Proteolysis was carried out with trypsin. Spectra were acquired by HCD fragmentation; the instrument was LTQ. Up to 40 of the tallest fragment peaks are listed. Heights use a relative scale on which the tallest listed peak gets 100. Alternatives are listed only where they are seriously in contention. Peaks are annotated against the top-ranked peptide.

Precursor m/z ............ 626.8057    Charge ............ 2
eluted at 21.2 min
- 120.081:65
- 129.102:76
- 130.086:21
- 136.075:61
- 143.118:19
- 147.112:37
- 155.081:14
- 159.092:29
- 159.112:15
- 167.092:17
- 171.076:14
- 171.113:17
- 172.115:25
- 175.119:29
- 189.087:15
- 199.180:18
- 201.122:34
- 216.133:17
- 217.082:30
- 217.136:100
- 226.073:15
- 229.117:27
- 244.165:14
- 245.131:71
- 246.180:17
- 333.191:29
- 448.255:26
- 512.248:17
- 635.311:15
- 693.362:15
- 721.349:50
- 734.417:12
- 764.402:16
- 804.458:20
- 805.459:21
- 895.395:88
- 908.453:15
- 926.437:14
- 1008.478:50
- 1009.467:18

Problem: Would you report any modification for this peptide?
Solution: Yes. To report: propionamide on C4.

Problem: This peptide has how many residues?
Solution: 11 residues long.

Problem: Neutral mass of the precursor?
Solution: 1251.597 Da, which is the difference m/z − 1.00728 multiplied by 2.

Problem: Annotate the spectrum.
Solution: 147.112 [y1] | 448.255 [y4] | 721.349 [y7] | 895.395 [y8] | 1008.478 [y9] | 245.131 [b2] | 129.102 [y1-18] | 130.086 [y1-17] | 217.136 [a2] | 155.081 [internal GP] | 189.087 [internal SE-28] | 217.082 [internal SE] | 120.081 [F immonium]

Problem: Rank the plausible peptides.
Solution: MLIC[Propionamide]GSEGPFK - 90%

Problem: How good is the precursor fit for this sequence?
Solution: The m/z calculates to 626.8069, so the error is -1.8 ppm.

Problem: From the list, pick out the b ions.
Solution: b2.